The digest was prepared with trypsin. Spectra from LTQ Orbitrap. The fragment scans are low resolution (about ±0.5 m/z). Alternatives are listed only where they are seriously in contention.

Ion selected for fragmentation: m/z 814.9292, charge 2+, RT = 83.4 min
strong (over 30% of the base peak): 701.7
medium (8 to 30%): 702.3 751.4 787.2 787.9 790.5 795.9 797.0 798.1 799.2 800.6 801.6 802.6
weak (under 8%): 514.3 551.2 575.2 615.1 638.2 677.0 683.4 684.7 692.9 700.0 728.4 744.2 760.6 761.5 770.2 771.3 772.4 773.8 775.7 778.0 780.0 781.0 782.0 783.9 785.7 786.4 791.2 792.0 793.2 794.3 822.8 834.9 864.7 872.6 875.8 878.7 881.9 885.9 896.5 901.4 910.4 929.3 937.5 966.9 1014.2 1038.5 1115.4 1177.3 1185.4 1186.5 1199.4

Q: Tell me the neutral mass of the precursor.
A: Neutral mass: 1627.844 Da; formula: (m/z − 1.00728) × 2.

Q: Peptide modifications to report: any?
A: Yes. On the peptide: a heavy SILAC label on K13.

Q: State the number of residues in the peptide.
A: It has 13 residues.

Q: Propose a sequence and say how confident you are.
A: ILPQYLSNWTMEK[Label:13C(6)]
Assignment confidence: fairly confident

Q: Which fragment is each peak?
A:
y4	514.3
y11(2+)	701.7
b6	728.4